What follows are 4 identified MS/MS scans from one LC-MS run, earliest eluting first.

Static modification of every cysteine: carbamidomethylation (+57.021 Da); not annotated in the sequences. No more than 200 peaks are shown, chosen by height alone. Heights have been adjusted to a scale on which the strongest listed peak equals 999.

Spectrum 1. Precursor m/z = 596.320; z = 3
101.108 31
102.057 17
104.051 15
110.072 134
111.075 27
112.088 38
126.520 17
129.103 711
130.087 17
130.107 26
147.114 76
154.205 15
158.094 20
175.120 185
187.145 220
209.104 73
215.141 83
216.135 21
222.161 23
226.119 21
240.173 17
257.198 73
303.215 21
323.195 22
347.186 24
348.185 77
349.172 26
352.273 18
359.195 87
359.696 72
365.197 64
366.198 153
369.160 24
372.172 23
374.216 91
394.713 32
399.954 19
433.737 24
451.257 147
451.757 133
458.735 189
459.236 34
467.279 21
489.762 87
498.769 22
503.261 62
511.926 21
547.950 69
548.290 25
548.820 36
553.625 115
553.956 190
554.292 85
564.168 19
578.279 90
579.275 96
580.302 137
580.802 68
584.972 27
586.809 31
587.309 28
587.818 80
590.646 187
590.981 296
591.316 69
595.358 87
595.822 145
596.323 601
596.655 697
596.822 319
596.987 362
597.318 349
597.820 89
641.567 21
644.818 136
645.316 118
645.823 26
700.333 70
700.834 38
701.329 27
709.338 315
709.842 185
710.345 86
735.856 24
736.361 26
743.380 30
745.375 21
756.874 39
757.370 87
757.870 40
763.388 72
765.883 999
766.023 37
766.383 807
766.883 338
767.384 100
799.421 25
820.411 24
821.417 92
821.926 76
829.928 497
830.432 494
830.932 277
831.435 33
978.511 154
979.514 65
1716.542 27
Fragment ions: 175.120 y1; 374.216 y3; 503.261 y4; 458.735 y7²⁺; 580.302 y9²⁺; 644.818 y10²⁺; 709.338 y11²⁺; 765.883 y12²⁺; 829.928 y13²⁺; 553.625 y13³⁺; 257.198 b2; 129.103 b2²⁺; 158.094 y1-NH3; 372.172 y6-NH3²⁺; 700.333 y11-H2O²⁺; 756.874 y12-H2O²⁺; 757.370 y12-NH3²⁺; 821.417 y13-NH3²⁺; 240.173 b2-NH3; 352.273 b3-H2O; 101.108 a1; 590.646 precursor-NH3³⁺; 596.323 precursor³⁺; 102.057 Imm-E; 112.088 Imm-R-NH3; 459.236 y7²⁺ iso1; 553.956 y13³⁺ iso1; 554.292 y13³⁺ iso2; 580.802 y9²⁺ iso1; 590.981 precursor-NH3³⁺ iso1; 591.316 precursor-NH3³⁺ iso2; 596.655 precursor³⁺ iso1; 596.987 precursor³⁺ iso2; 597.318 precursor³⁺ iso3; 645.316 y10²⁺ iso1; 645.823 y10²⁺ iso2; 700.834 y11-H2O²⁺ iso1; 701.329 y11-H2O²⁺ iso2; 709.842 y11²⁺ iso1; 710.345 y11²⁺ iso2; 757.870 y12-NH3²⁺ iso1; 766.383 y12²⁺ iso1; 766.883 y12²⁺ iso2; 767.384 y12²⁺ iso3; 830.432 y13²⁺ iso1; 830.932 y13²⁺ iso2; 831.435 y13²⁺ iso3
Best candidate: KKLEEKDRQEEAQR
Conf.: very high, 99%

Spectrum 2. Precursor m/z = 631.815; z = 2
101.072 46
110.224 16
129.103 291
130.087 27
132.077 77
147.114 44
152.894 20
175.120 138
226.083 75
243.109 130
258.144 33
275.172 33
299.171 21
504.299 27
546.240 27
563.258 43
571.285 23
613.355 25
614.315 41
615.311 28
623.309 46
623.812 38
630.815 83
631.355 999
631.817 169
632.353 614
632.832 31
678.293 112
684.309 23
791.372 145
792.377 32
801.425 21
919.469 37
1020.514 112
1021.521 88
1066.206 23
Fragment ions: 147.114 y1; 275.172 y2; 563.258 y4; 678.293 y5; 791.372 y6; 919.469 y7; 1020.514 y8; 243.109 b2; 129.103 y1-H2O; 130.087 y1-NH3; 258.144 y2-NH3; 546.240 y4-NH3; 226.083 b2-NH3; 101.072 Imm-Q; 792.377 y6 iso1; 1021.521 y8 iso1
Best candidate: NQTKLDQCQK
Conf.: very high, 99%

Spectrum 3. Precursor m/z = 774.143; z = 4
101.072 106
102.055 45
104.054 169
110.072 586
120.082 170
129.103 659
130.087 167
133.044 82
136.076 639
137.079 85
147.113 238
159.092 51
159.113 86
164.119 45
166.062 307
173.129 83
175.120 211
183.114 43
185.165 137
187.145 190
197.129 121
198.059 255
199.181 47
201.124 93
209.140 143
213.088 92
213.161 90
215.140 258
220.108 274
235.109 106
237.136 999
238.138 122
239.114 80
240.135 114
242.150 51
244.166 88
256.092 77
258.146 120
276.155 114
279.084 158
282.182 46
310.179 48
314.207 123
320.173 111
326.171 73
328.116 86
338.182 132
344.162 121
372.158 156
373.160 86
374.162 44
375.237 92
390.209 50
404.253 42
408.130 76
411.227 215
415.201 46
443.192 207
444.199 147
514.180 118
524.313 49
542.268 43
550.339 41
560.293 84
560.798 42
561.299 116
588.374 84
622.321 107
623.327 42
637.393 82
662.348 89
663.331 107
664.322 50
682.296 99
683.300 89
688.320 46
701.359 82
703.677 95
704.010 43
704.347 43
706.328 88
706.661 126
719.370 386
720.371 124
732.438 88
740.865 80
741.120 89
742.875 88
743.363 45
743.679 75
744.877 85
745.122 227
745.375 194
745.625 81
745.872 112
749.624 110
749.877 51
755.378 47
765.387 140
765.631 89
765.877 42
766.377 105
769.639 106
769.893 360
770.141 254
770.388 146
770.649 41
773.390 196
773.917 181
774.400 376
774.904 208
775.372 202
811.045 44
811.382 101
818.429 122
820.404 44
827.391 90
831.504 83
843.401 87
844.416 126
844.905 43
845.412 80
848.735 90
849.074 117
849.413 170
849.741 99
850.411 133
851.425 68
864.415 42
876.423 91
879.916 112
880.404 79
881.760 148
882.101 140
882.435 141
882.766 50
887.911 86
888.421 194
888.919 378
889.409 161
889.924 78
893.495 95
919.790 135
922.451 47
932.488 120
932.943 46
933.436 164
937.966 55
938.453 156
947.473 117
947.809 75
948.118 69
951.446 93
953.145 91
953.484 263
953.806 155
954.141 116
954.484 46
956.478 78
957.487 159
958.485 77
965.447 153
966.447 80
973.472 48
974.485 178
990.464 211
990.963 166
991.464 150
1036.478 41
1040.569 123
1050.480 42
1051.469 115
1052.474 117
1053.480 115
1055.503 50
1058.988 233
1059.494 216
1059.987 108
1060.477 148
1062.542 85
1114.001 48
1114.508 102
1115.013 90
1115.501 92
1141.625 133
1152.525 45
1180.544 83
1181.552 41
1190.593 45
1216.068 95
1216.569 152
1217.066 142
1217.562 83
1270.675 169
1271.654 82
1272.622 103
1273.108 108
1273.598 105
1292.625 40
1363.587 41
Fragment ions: 147.113 y1; 276.155 y2; 404.253 y3; 588.374 y5; 560.293 y9²⁺; 932.943 y15²⁺; 990.464 y16²⁺; 1058.988 y17²⁺; 706.328 y17³⁺; 1216.068 y20²⁺; 811.045 y20³⁺; 1272.622 y21²⁺; 848.735 y21³⁺; 881.760 y22³⁺; 953.145 y24³⁺; 237.136 b2; 338.182 b3; 550.339 b5; 129.103 y1-H2O; 130.087 y1-NH3; 258.146 y2-H2O; 1050.480 y17-NH3²⁺; 1114.001 y18-H2O²⁺; 1114.508 y18-NH3²⁺; 320.173 b3-H2O; 732.438 b7-H2O; 831.504 b8-H2O; 209.140 a2; 769.639 precursor-H2O⁴⁺; 769.893 precursor-NH3⁴⁺; 314.207 int(TIV); 101.072 Imm-Q; 102.055 Imm-E; 104.054 Imm-M; 110.072 Imm-H; 133.044 Imm-C(cam); 238.138 b2 iso1; 560.798 y9²⁺ iso1; 706.661 y17³⁺ iso1; 770.141 precursor-NH3⁴⁺ iso1; 770.388 precursor-NH3⁴⁺ iso2; 811.382 y20³⁺ iso1; 849.074 y21³⁺ iso1; 849.413 y21³⁺ iso2; 849.741 y21³⁺ iso3; 882.101 y22³⁺ iso1; 882.435 y22³⁺ iso2; 882.766 y22³⁺ iso3; 953.484 y24³⁺ iso1; 990.963 y16²⁺ iso1; 991.464 y16²⁺ iso2; 1059.494 y17²⁺ iso1; 1059.987 y17²⁺ iso2; 1115.013 y18-NH3²⁺ iso1; 1216.569 y20²⁺ iso1; 1217.066 y20²⁺ iso2; 1217.562 y20²⁺ iso3
Best candidate: VHTIVISVQHDEEVCLDEMRDALKEK
Conf.: high, 90%

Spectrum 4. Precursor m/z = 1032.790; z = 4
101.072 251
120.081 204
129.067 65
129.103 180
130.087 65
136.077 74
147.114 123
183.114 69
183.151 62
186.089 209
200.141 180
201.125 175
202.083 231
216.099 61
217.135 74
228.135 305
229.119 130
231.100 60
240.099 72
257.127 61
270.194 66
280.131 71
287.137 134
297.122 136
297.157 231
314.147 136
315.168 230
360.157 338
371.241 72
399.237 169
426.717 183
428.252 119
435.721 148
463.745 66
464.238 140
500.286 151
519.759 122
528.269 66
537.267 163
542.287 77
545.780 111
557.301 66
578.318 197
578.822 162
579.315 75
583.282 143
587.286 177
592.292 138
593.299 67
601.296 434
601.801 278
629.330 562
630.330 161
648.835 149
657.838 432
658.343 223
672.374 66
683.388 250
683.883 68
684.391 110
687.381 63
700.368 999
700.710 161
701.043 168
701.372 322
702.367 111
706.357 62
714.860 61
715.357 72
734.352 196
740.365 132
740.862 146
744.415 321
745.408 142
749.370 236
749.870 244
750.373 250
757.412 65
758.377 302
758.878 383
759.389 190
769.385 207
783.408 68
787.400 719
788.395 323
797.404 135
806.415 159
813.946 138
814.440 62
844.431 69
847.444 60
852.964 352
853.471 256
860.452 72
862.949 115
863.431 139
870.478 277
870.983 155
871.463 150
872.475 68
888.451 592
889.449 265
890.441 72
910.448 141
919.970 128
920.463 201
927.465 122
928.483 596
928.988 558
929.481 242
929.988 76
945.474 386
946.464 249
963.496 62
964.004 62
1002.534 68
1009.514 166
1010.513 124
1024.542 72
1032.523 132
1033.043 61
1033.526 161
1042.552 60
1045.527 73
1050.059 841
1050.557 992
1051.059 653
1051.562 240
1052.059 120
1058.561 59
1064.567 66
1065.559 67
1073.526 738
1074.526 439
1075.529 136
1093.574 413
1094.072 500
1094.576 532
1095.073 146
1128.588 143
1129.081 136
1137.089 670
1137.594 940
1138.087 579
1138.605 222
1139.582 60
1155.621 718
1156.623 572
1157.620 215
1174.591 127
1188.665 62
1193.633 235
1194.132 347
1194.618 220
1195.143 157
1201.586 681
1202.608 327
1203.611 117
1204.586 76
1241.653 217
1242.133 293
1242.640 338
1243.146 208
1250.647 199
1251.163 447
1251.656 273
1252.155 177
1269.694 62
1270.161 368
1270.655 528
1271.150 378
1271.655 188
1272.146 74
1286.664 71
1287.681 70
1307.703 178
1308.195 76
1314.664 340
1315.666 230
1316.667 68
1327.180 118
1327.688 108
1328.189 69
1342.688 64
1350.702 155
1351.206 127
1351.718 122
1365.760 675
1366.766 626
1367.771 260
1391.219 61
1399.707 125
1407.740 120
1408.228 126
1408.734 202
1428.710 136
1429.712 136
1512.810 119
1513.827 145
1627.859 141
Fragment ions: 147.114 y1; 687.381 y6; 744.415 y7; 1058.561 y10; 1155.621 y11; 578.318 y11²⁺; 1365.760 y13; 683.388 y13²⁺; 1512.810 y14; 813.946 y15²⁺; 870.478 y16²⁺; 1050.059 y19²⁺; 1093.574 y20²⁺; 1137.089 y21²⁺; 1193.633 y22²⁺; 1250.647 y23²⁺; 1350.702 y25²⁺; 1407.740 y26²⁺; 270.194 b2; 399.237 b3; 500.286 b4; 629.330 b5; 315.168 b5²⁺; 700.368 b6; 787.400 b7; 888.451 b8; 945.474 b9; 1073.526 b10; 537.267 b10²⁺; 1201.586 b11; 601.296 b11²⁺; 1314.664 b12; 657.838 b12²⁺; 1428.710 b13; 714.860 b13²⁺; 758.377 b14²⁺; 928.483 b17²⁺; 129.103 y1-H2O; 130.087 y1-NH3; 1241.653 y23-H2O²⁺; 1242.133 y23-NH3²⁺; 769.385 b7-H2O; 435.721 b8-H2O²⁺; 927.465 b9-H2O; 464.238 b9-H2O²⁺; 528.269 b10-H2O²⁺; 592.292 b11-H2O²⁺; 648.835 b12-H2O²⁺; 706.357 b13-NH3²⁺; 749.370 b14-H2O²⁺; 749.870 b14-NH3²⁺; 806.415 b15-NH3²⁺; 862.949 b16-H2O²⁺; 863.431 b16-NH3²⁺; 919.970 b17-NH3²⁺; 963.496 b18-NH3²⁺; 1128.588 b21-H2O²⁺; 371.241 a3; 672.374 a6; 860.452 a8; 1045.527 a10; 183.114 int(SL-H2O); 186.089 int(GQ); 200.141 int(LN-CO); 201.125 int(SL); 202.083 int(NS); 228.135 int(LN); 229.119 int(DL); 231.100 int(ET); 257.127 int(QQ); 287.137 int(TGQ); 314.147 int(GQQ); 360.157 int(PFD); 428.252 int(LNSL); 587.286 int(PFDLN); 734.352 int(PFDLNF); 101.072 Imm-Q; 120.081 Imm-F; 578.822 y11²⁺ iso1; 601.801 b11²⁺ iso1; 630.330 b5 iso1; 658.343 b12²⁺ iso1; 701.372 b6 iso1; 715.357 b13²⁺ iso1; 750.373 b14-NH3²⁺ iso1; 758.878 b14²⁺ iso1; 870.983 y16²⁺ iso1; 889.449 b8 iso1; 928.988 b17²⁺ iso1; 964.004 b18-NH3²⁺ iso1; 1050.557 y19²⁺ iso1; 1051.059 y19²⁺ iso2; 1051.562 y19²⁺ iso3; 1074.526 b10 iso1; 1075.529 b10 iso2; 1094.072 y20²⁺ iso1; 1094.576 y20²⁺ iso2; 1095.073 y20²⁺ iso3; 1129.081 b21-H2O²⁺ iso1; 1137.594 y21²⁺ iso1; 1138.087 y21²⁺ iso2; 1156.623 y11 iso1; 1157.620 y11 iso2; 1194.132 y22²⁺ iso1; 1242.640 y23-NH3²⁺ iso1; 1243.146 y23-NH3²⁺ iso2; 1315.666 b12 iso1; 1316.667 b12 iso2; 1351.206 y25²⁺ iso1; 1351.718 y25²⁺ iso2; 1366.766 y13 iso1; 1367.771 y13 iso2; 1429.712 b13 iso1
Best candidate: RLETEASTGQQLNSLNLSSPFDLNFPLPGEKGPACLVK
Conf.: very high, 99%

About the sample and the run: The sample was taken from Homo sapiens. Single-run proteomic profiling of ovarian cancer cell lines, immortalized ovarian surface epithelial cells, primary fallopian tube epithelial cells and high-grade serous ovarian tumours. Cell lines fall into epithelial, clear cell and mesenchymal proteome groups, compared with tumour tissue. Sample details: material: cell line; strain: IOSE397. The peptides result from digestion with trypsin. The technique used to fragment the peptides was HCD.